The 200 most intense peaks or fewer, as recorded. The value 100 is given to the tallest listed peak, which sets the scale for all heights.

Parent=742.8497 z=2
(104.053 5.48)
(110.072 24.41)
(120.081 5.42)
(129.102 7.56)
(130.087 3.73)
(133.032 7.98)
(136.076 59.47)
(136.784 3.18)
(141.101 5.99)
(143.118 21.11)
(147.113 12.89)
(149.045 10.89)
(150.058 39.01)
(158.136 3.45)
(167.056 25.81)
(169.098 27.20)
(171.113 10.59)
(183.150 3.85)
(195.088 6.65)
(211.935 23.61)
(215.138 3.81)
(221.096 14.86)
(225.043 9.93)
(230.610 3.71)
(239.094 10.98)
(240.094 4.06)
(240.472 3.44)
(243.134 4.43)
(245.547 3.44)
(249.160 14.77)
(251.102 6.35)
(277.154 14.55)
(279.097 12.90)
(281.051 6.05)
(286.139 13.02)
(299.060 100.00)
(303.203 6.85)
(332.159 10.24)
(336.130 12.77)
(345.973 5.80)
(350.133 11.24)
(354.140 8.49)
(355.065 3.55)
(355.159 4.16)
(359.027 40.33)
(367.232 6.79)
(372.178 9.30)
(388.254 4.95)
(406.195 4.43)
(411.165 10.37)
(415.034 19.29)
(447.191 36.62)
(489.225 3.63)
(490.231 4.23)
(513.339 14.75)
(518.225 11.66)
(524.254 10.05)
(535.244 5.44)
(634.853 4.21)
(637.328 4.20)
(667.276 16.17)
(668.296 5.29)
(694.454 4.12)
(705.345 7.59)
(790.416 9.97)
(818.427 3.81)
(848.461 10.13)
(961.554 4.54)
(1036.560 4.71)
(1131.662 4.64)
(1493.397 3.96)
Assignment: YIEELGLPAYDAM
Certainty: 0.99
Other contenders: none close
PTMs: none
Chemical formula: C68H101N13O22S
Mass error: -3.8 ppm
Share of listed intensity explained: 26%
Bonds covered: 7 of 12
Precursor neutral mass: 1483.685 Da
Termini: one end was not made by the enzyme
Interpreted peaks: 136.076: Y immonium | 150.058: y1 | 667.276: y6 | 221.096: y2 | 249.160: a2 | 277.154: b2 | 518.225: int PAYDA | 350.133: int AYD | 332.159: int PAY | 372.178: int IEE | 705.345: b6 | 104.053: M immonium | 535.244: b4 | 406.195: b3 | 818.427: b7

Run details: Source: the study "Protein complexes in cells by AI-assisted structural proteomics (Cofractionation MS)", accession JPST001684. The sample was sourced from Bacillus subtilis subsp. subtilis str. 168. Experimental condition: strain: 168. The peptides result from digestion with trypsin. Spectra were acquired on Q Exactive.